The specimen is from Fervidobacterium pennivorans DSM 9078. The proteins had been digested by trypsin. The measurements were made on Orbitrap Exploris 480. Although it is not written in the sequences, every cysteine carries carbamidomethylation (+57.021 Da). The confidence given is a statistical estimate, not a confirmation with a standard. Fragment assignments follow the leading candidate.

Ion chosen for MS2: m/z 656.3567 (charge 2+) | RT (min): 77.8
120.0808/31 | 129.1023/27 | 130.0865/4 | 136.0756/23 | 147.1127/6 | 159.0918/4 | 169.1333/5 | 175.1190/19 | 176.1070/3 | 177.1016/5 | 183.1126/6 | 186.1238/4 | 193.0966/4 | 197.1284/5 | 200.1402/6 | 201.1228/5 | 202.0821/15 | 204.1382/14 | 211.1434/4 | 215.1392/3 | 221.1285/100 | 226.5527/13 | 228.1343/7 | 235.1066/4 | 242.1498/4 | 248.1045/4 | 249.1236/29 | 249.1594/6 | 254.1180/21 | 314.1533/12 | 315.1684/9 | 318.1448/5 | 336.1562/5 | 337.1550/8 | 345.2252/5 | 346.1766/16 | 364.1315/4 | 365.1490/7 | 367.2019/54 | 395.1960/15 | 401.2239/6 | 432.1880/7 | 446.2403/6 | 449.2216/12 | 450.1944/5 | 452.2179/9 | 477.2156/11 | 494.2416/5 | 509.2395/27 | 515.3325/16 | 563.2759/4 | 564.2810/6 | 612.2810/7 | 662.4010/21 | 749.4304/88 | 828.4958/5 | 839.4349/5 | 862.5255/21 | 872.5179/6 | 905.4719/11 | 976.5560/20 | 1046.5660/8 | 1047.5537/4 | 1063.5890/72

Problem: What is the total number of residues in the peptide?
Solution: Its length is 12 residues.

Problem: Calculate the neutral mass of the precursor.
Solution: In daltons, 1310.699, from (m/z − 1.00728) × 2.

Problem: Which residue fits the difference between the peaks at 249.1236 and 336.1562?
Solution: Between the peaks lies a gap of 87.0326, matching serine (S), for which the residue mass is 87.0320.

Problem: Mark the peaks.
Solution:
120.0808: Imm-F
175.1190: y1+
183.1126: int IS-H2O
200.1402: int NI-CO
201.1228: int IS
202.0821: int SN
221.1285: a2+
228.1343: int NI
235.1066: int FS
242.1498: int GLA
249.1236: b2+
315.1684: int SNI
318.1448: b3-H2O+
336.1562: b3+
345.2252: y3+
432.1880: b4-H2O+
450.1944: b4+
515.3325: y5+
563.2759: b5+
662.4010: y6+
749.4304: y7+
862.5255: y8+
976.5560: y9+
1046.5660: y10-NH3+
1063.5890: y10+

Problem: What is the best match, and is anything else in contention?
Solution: TFSNISFGLAVR
Certainty: 99%

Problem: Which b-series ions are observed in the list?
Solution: b2, b3, b4 and b5.

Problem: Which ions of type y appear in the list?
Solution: y1, y3, y5, y6, y7, y8, y9 and y10.

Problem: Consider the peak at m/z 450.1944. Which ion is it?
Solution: The m/z 450.1944 peak is b4+, meaning the first 4 residues (TFSN), charge 1+.

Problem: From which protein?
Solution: Outer membrane protein beta-barrel domain-containing protein (Ferpe_1816, H9UEC4), residues 229 to 240.